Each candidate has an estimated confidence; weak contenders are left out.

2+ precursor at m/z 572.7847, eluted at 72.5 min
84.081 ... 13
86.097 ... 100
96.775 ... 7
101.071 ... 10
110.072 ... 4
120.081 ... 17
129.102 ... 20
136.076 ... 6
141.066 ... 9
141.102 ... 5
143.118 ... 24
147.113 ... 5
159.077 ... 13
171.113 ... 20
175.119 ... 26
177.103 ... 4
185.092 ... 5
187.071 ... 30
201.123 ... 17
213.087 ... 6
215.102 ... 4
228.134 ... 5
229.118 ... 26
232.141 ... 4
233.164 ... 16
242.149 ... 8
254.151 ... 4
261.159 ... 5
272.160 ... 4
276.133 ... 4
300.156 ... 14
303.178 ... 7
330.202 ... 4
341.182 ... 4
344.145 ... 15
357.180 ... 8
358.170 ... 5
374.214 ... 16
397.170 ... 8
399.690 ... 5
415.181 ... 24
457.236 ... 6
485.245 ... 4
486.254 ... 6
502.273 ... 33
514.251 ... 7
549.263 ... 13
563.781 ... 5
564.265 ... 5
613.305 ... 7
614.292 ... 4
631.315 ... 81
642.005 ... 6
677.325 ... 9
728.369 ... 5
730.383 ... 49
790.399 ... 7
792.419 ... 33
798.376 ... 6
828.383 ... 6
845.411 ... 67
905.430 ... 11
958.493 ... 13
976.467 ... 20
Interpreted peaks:
86.097 → immonium L/I
101.071 → immonium Q
159.077 → a2
175.119 → y1
187.071 → b2
201.123 → DL-CO internal
215.102 → DV internal
229.118 → DL internal
272.160 → a3
300.156 → b3
303.178 → y2
344.145 → DLD internal
357.180 → y6-NH3++
374.214 → y3
397.170 → b4-H2O
415.181 → b4
485.245 → y4-NH3
486.254 → a5
502.273 → y4
514.251 → b5
563.781 → parent-H2O++
564.265 → parent-NH3++
613.305 → y5-H2O
614.292 → y5-NH3
631.315 → y5
730.383 → y6
828.383 → y7-NH3
845.411 → y7
958.493 → y8
Plausible peptides:
  ADLDVEQAQR	secure
Calculated monoisotopic mass: 1143.5520 Da
Precursor error: +2.5 ppm
Intensity explained: 65%
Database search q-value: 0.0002
Order not shown by the fragments: A1-D2

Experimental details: The digest was prepared with trypsin. The peptide ions were fragmented by HCD; the mass spectrometer was Q Exactive.